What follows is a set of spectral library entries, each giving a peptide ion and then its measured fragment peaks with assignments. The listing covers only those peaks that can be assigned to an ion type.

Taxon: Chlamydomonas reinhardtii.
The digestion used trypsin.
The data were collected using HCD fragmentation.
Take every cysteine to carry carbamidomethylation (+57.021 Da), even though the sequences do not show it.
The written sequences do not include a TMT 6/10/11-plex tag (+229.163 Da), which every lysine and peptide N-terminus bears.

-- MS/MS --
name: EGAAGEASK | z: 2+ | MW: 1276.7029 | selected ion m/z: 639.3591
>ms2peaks
230.170/100 (tag ion)
331.217/21 (a1)
359.212/36 (b1)
376.276/31 (y1)
416.233/19 (b2)
459.275/21 (a3)
463.308/29 (y2)
487.270/46 (b3)
530.313/4 (a4)
534.343/37 (y3)
558.308/32 (b4)
615.329/18 (b5)
630.354/18 (precursor-H2O 2+)
716.376/15 (a6)
720.407/37 (y5)
744.371/49 (b6)
791.444/24 (y6)
815.408/25 (b7)
862.483/14 (y7)
902.440/15 (b8)
919.504/38 (y8)
Posterior probability: 99%

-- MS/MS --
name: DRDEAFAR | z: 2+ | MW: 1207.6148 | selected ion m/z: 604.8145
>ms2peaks
112.087/14 (Imm-R-NH3)
120.081/25 (Imm-F)
158.092/17 (y1-NH3)
175.118/77 (y1)
229.129/11 (y2-NH3)
230.169/24 (tag ion)
246.155/12 (y2)
345.196/21 (b1)
432.718/30 (y7 2+)
464.260/27 (y4)
482.238/11 (b6 2+)
575.289/16 (y5-H2O)
593.301/28 (y5)
595.807/59 (precursor-H2O 2+)
596.299/100 (precursor-NH3 2+)
599.297/10 (b3-NH3)
616.323/18 (b3)
708.328/12 (y6)
728.339/15 (b4-NH3)
745.366/5 (b4)
799.379/19 (b5-NH3)
935.477/11 (a6)
946.446/17 (b6-NH3)
963.468/11 (b6)
Posterior probability: 99%

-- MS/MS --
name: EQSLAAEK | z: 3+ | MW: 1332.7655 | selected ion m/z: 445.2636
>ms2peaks
230.169/73 (tag ion)
244.158/5 (y2-H2O 2+)
331.217/7 (a1)
359.211/17 (b1)
376.274/100 (y1)
487.270/22 (b2)
487.307/16 (y2-H2O)
505.317/73 (y2)
546.307/16 (a3)
556.291/23 (b3-H2O)
574.302/44 (b3)
576.354/16 (y3)
647.389/10 (y4)
659.391/9 (a4)
687.383/13 (b4)
758.421/7 (b5)
Posterior probability: 99%

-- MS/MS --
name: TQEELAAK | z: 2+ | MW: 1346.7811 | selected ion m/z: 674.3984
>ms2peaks
230.169/100 (tag ion)
303.222/16 (a1)
331.217/28 (b1)
376.274/39 (y1)
431.280/7 (a2)
447.311/37 (y2)
459.275/20 (b2)
518.348/36 (y3)
560.322/13 (a3)
588.317/29 (b3)
631.432/29 (y4)
665.391/20 (precursor-H2O 2+)
665.883/7 (precursor-NH3 2+)
689.362/14 (a4)
717.359/57 (b4)
760.473/16 (y5)
802.449/7 (a5)
830.443/38 (b5)
889.515/16 (y6)
901.480/49 (b6)
972.517/21 (b7)
1000.548/8 (y7-NH3)
1017.576/16 (y7)
Posterior probability: 99%

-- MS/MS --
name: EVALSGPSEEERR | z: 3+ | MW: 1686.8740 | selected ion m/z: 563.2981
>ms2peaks
112.088/10 (Imm-R-NH3)
166.115/51 (y2 2+)
175.120/45 (y1)
230.169/32 (tag ion)
230.634/14 (y3 2+)
295.155/10 (y4 2+)
331.217/16 (y2)
359.211/29 (b1)
430.284/6 (a2)
443.206/11 (y7-NH3 2+)
451.718/19 (y7 2+)
458.280/43 (b2)
480.229/15 (y8 2+)
523.745/12 (y9 2+)
529.316/100 (b3)
557.293/13 (precursor-H2O 3+)
572.276/10 (y4-NH3)
615.805/9 (y11 2+)
642.400/42 (b4)
665.339/18 (y12 2+)
701.316/7 (y5-NH3)
711.421/7 (b5-H2O)
729.432/23 (b5)
757.383/11 (b12 2+)
768.442/12 (b6-H2O)
786.453/26 (b6)
788.351/19 (y6-NH3)
885.404/11 (y7-NH3)
942.424/12 (y8-NH3)
1029.456/15 (y9-NH3)
1046.484/6 (y9)
Posterior probability: 99%

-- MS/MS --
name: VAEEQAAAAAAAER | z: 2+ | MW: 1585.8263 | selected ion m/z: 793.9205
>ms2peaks
175.118/55 (y1)
201.086/8 (internal AE)
214.118/8 (internal AAA)
230.169/100 (tag ion)
301.242/50 (a1)
329.237/55 (b1)
358.171/7 (y3-NH3)
400.274/27 (b2)
501.322/10 (a3)
517.271/8 (y5)
529.316/29 (b3)
630.364/8 (a4)
658.359/25 (b4)
659.344/10 (y7)
730.382/15 (y8)
784.914/10 (precursor-H2O 2+)
786.417/29 (b5)
801.418/19 (y9)
857.454/26 (b6)
928.491/24 (b7)
929.477/27 (y10)
999.527/25 (b8)
1058.520/32 (y11)
1070.564/16 (b9)
1141.602/10 (b10)
1187.561/24 (y12)
1258.597/76 (y13)
Posterior probability: 99%